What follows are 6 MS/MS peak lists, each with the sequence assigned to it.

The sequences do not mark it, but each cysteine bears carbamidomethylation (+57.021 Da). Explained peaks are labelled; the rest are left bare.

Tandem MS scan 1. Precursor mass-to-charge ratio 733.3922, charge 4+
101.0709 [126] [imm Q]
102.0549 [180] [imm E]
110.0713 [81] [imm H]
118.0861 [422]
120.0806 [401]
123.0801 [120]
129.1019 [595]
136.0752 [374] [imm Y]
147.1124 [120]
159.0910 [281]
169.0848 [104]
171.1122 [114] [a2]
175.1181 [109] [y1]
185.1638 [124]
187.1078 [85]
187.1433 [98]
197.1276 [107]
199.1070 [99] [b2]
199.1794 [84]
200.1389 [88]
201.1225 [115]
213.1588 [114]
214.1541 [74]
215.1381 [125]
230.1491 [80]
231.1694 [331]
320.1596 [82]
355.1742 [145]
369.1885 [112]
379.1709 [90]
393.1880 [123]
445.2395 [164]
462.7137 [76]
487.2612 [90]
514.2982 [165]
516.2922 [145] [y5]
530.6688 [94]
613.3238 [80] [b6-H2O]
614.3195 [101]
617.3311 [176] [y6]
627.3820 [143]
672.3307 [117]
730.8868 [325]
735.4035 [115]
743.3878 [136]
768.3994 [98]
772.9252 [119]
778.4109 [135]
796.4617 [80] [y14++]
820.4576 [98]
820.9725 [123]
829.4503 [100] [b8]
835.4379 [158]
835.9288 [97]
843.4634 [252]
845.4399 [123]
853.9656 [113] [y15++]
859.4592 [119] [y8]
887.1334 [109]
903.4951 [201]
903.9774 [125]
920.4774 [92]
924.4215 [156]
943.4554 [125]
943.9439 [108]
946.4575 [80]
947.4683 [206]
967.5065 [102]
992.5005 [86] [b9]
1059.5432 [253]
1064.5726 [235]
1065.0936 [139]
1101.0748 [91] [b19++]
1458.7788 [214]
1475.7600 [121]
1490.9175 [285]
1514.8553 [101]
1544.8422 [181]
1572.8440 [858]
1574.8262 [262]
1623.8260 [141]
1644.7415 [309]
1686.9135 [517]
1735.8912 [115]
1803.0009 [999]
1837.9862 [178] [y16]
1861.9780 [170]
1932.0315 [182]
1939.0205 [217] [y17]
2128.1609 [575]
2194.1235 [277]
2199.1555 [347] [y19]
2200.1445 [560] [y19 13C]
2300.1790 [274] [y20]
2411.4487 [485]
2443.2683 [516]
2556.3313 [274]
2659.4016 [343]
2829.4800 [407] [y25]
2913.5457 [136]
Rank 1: TPGYVITPYTMDLLKQHLEITGGQVR
Probability: 99%
PTMs: none
Source protein: Glutamine--tRNA ligase (Qars1, Q8BML9)
Measured neutral mass: 2929.540 Da

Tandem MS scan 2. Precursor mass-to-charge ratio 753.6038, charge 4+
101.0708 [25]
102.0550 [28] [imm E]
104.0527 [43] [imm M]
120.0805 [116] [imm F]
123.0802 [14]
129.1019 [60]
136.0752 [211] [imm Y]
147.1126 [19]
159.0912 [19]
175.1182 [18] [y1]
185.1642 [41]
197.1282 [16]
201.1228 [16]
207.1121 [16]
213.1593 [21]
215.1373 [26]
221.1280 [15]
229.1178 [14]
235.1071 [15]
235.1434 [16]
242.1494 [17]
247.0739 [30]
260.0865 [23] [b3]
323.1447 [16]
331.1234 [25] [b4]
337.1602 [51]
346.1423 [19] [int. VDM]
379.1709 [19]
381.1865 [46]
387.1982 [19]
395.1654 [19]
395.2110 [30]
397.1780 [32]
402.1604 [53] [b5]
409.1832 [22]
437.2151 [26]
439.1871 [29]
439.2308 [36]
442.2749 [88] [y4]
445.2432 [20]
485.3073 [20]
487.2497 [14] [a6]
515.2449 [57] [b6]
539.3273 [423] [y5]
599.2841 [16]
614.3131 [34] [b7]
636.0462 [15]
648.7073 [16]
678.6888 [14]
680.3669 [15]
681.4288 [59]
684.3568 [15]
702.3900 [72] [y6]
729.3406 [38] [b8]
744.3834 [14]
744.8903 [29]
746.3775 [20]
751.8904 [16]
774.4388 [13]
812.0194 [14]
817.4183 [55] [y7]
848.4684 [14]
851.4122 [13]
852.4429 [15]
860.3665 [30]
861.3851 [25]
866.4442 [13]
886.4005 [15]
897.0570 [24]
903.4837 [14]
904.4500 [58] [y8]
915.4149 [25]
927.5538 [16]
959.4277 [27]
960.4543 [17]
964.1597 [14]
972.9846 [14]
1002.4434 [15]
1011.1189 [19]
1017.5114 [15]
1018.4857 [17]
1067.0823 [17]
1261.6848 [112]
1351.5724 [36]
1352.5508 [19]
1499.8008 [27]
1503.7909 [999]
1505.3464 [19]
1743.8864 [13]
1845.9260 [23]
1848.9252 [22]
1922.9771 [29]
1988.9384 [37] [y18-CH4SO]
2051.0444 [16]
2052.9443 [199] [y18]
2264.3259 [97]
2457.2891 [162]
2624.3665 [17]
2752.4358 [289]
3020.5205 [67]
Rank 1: SGDAAIVDMVPGKPM[+15.9949]CVESFSDYPPLGR
Probability: 98%
PTMs: oxidation on M15
Measured neutral mass: 3010.386 Da

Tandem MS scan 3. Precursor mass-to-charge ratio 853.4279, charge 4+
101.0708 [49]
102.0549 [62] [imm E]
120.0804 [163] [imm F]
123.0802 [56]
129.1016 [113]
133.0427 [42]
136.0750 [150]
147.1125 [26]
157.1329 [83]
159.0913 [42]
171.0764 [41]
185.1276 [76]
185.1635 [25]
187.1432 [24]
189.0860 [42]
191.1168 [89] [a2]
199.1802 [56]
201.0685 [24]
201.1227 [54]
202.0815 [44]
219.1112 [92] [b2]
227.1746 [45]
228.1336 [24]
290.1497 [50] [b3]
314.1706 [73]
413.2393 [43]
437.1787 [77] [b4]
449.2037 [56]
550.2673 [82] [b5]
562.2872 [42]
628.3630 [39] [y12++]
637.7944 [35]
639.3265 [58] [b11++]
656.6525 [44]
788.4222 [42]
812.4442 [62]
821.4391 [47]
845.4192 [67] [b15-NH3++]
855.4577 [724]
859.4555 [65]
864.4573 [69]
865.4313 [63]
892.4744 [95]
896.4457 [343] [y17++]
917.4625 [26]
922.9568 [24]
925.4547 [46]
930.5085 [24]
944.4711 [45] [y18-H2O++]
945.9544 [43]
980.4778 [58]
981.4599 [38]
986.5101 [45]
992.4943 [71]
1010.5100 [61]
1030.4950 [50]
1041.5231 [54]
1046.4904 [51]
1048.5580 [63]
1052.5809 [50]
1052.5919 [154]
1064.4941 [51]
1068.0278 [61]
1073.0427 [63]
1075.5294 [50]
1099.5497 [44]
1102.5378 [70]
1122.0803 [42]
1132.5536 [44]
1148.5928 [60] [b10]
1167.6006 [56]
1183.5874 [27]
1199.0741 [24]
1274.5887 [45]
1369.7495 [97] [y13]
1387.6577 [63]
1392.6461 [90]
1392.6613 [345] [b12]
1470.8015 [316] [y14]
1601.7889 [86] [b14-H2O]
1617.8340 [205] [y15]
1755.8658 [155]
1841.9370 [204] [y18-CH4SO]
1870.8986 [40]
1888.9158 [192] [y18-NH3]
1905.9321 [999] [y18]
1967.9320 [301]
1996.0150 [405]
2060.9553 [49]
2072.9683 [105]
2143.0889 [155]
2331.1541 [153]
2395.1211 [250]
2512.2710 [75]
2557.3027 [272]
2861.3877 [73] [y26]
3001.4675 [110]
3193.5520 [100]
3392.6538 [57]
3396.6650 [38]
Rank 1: AFAM[+15.9949]IIDKLEEDINSSM[+15.9949]TNSTAASRPPVTLR
Probability: 90%
PTMs: oxidation on M4 and oxidation on M17
Source protein: Poly(rC)-binding protein 1 (PCBP1, Q15365)
Measured neutral mass: 3409.682 Da

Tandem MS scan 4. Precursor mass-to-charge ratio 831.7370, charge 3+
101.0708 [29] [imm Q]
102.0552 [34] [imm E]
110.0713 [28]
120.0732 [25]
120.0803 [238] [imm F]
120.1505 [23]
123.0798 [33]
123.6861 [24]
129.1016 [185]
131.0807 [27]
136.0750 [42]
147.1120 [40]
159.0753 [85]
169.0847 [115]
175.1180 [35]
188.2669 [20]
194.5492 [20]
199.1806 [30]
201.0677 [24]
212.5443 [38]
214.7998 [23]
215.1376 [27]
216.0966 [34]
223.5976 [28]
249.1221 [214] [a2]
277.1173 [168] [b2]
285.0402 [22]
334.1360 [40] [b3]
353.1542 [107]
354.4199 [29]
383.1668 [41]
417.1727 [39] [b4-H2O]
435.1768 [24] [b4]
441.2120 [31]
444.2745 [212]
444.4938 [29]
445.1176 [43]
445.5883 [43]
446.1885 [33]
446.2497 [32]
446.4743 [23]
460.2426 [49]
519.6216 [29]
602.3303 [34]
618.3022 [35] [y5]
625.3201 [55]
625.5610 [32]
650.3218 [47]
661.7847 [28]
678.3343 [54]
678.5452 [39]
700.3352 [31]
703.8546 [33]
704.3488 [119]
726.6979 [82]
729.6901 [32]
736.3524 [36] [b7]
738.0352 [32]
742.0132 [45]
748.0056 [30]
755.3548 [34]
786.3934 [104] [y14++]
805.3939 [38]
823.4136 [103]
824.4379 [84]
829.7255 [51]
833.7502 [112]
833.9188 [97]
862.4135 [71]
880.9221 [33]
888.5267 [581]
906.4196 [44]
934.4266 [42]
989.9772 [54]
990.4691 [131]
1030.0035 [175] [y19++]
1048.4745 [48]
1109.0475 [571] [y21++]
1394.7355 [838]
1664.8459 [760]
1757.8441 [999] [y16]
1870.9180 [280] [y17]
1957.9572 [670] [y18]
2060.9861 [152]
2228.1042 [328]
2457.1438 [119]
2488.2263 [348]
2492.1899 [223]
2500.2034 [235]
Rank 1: FEGTTSLGEVRTPGQLSDNNSRQ
Probability: 90%
PTMs: none
Source protein: Vacuolar protein sorting-associated protein 26B (Vps26b, Q8C0E2)
Measured neutral mass: 2492.189 Da

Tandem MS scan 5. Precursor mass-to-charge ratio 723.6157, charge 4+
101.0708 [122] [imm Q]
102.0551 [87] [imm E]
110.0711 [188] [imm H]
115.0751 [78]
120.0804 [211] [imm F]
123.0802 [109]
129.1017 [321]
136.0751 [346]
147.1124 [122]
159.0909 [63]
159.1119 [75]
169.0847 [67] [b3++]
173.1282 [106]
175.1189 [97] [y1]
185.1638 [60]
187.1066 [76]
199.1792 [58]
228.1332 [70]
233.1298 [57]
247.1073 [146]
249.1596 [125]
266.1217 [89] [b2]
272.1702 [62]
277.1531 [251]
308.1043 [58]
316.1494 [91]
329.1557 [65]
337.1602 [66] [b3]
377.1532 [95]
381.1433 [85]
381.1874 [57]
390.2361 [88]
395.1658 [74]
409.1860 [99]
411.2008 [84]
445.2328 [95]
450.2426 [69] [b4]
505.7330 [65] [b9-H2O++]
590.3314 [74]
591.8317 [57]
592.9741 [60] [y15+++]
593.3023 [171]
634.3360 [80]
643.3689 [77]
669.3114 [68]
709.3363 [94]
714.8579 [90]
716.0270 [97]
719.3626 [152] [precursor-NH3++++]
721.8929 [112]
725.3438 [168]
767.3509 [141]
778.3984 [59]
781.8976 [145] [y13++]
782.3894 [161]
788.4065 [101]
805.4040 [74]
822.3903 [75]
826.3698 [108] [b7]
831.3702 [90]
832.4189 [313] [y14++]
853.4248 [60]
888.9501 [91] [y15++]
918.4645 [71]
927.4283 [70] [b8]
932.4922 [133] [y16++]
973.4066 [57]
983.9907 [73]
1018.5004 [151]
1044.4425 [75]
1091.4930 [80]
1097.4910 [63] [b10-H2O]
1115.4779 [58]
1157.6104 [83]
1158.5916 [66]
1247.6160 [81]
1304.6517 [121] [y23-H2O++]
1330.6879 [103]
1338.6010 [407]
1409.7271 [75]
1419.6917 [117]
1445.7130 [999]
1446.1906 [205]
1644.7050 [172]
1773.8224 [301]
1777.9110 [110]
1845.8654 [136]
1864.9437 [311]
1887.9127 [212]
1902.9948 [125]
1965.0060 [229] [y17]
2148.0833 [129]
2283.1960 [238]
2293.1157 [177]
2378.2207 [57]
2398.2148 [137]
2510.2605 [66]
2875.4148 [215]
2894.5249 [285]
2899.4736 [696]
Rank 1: HQAIFDNTTSLTDEHLNPIRENLGR
Probability: 90%
PTMs: none
Source protein: Receptor-interacting serine/threonine-protein kinase 1 (Ripk1, Q60855)
Measured neutral mass: 2890.434 Da

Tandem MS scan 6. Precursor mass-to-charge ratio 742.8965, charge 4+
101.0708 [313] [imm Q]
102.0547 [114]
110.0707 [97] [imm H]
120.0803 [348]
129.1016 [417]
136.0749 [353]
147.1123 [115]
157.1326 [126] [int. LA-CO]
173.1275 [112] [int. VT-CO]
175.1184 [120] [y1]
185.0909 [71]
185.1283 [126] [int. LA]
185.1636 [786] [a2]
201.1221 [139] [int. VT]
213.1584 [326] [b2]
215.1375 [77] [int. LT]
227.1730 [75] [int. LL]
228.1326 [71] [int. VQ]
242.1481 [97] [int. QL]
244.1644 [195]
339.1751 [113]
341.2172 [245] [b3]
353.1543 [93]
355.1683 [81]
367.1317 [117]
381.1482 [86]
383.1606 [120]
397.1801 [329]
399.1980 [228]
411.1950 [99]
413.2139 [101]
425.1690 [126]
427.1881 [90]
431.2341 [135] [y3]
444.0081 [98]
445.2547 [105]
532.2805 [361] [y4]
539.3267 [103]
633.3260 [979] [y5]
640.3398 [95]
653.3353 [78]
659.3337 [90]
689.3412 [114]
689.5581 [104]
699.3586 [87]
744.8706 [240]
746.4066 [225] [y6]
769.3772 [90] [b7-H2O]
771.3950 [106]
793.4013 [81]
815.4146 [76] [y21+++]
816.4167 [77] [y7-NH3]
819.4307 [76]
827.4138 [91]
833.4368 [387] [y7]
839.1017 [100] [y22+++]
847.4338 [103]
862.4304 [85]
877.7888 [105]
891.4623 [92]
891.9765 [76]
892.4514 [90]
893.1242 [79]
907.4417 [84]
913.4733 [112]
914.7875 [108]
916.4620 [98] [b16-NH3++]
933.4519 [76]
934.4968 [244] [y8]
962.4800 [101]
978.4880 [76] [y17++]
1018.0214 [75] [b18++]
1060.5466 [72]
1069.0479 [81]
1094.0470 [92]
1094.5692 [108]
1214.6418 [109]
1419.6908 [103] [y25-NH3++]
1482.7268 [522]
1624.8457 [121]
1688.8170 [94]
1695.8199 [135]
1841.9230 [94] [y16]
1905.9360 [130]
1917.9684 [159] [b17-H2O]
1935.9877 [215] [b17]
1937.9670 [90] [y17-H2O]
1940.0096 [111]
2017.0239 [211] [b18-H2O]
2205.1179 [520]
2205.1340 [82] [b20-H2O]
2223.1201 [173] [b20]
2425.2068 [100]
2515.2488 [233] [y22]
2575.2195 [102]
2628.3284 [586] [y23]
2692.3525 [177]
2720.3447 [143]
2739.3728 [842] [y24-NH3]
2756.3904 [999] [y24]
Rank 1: LVQLADM[+15.9949]LLNHNRNVTSVTSLTTQQR
Probability: 99%
PTMs: oxidation on M7
Source protein: Myb-binding protein 1A (Mybbp1a, Q7TPV4)
Measured neutral mass: 2967.557 Da

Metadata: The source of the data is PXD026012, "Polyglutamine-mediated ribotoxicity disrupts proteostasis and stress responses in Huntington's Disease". Species in the dataset: Homo sapiens and Mus musculus. Polysome or detergent-resistant aggregate proteins precipitated with methanol-chloroform, reduced, alkylated and trypsin digested in urea. Peptides were separated by nanoLC on a C18 EASY-Spray column and analysed by data-dependent MS/MS on a Q Exactive Plus or Orbitrap Elite. Protease used: trypsin. Fragment m/z values are singly charged equivalents where a charge could be assigned, and as recorded otherwise.